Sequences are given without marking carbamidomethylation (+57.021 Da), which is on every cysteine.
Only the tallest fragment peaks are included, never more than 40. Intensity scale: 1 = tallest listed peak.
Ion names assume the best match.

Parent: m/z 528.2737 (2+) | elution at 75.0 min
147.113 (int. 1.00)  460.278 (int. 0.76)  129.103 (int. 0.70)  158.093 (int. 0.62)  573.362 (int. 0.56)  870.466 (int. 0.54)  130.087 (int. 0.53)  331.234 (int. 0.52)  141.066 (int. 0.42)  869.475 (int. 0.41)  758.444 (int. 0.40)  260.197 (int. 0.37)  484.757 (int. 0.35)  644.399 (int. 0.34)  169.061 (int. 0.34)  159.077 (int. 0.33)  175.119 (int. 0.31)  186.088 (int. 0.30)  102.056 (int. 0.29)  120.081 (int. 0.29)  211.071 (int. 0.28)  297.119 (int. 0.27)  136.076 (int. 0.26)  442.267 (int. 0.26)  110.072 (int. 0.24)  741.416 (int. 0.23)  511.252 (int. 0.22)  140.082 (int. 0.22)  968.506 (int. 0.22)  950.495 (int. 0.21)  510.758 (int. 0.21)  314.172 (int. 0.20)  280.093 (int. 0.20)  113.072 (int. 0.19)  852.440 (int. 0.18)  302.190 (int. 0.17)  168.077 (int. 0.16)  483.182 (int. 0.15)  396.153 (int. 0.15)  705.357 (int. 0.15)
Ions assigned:
147.113,y(1) +K
260.197,y(2) +L
331.234,y(3) +A
460.278,y(4) +E
573.362,y(5) +I
644.399,y(6) +A
741.416,y(7) +N(-17.03)
870.466,y(8) +E
186.088,b(2) +NA
483.182,b(5) +EN(-17.03)A
129.103,y(1)-18
130.087,y(1)-17
442.267,y(4)-18
852.440,y(8)-18
168.077,b(2)-18
169.061,b(2)-17
297.119,b(3)-18
158.093,a(2)
314.172,int. AIE
102.056,immonium E
Potential peptides:
#1 NAEN(-17.03)AIEALK (tentative)

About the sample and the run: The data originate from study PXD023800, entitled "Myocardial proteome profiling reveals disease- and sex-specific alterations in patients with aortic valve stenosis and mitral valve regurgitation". Organism of origin: Homo sapiens. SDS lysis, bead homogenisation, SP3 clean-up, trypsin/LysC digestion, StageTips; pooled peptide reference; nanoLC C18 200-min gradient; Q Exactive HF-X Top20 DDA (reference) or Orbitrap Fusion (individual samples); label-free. Sample details: run type: pooled QC; method: Q Exactive HF-X, label-free data-dependent acquisition, unfractionated. The proteins were cleaved with trypsin. Note that fragmentation was by HCD.